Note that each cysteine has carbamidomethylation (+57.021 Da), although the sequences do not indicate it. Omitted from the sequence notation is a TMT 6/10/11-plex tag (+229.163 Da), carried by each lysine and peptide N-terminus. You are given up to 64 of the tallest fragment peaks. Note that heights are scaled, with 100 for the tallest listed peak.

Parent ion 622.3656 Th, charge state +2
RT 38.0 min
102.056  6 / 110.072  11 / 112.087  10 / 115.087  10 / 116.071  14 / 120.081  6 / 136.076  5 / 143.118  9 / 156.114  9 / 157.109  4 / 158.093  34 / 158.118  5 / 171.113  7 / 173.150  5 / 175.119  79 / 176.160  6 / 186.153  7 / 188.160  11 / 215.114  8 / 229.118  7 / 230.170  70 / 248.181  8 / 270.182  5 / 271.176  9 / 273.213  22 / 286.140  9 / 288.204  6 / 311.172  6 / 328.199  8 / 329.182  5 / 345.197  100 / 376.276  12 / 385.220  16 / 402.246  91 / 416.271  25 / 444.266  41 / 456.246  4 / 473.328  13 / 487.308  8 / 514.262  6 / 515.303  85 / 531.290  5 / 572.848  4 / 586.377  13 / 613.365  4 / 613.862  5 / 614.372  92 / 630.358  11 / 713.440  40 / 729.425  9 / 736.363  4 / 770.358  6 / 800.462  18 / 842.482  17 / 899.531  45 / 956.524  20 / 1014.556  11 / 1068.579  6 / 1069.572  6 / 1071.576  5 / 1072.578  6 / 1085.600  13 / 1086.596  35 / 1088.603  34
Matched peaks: 345.197: b1 | 614.372: b4 | 402.246: y4 | 515.303: b3 | 175.119: y1 | 230.170: tag ion | 899.531: y9 | 444.266: b2 | 713.440: b5 | 158.093: y1-NH3 | 416.271: a2 | 956.524: b8 | 800.462: y8 | 842.482: b6 | 385.220: y4-NH3 | 586.377: a4 | 630.358: y6 | 112.087: Imm-R-NH3 | 143.118: int VA-CO | 271.176: y2-NH3 | 729.425: y7 | 286.140: int VEG | 328.199: y3-NH3 | 487.308: a3 | 171.113: int VA | 229.118: int VE | 102.056: Imm-E | 288.204: y2 | 514.262: y5-NH3 | 270.182: int VAV | 531.290: y5 | 613.862: precursor-H2O^2 isotope | 613.365: precursor-H2O^2 | 157.109: y1-H2O
Ranking:
1. DVAVVEGGLR (confident)
Modifications: only the fixed ones
Calculated mass: 1242.7135 Da
Bonds covered: 8 of 9
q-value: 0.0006
Observed mass: 1242.717 Da

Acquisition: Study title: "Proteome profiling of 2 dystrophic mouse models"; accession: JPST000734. Source organism: Mus musculus. Protein digestion was performed with trypsin. The instrument in this experiment was Q Exactive; ions were fragmented by HCD.